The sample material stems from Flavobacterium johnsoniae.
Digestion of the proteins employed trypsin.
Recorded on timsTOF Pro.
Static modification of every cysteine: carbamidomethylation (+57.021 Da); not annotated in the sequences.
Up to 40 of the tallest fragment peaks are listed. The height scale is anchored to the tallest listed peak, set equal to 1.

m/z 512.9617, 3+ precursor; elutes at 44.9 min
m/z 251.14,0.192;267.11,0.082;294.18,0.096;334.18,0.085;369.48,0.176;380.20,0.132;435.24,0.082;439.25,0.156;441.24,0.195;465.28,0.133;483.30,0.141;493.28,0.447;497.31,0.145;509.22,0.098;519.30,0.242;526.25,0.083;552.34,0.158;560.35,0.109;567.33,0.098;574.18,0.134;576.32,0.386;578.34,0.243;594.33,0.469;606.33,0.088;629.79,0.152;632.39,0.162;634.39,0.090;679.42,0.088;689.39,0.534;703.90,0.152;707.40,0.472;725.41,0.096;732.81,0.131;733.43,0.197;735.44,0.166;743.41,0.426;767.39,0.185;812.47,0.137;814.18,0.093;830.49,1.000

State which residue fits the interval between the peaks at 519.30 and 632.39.
Measured gap 113.09 versus residue mass 113.08: a match to leucine or isoleucine (L/I).

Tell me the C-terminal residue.
Lysine [K].

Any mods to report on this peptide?
No, none to report.

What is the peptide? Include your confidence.
LHEITIPTLMIGAK (0.99)

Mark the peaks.
267.11 int(HE); 380.20 b3; 465.28 a4; 493.28 b4; 519.30 y5; 576.32 b5-H2O; 594.33 b5; 632.39 y6; 679.42 a6; 689.39 b6-H2O; 703.90 y13-NH3++; 707.40 b6; 733.43 y7; 812.47 y8-H2O; 830.49 y8

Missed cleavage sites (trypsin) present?
None present.

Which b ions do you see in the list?
b3, b4, b5 and b6.

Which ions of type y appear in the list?
y5, y6, y7 and y8.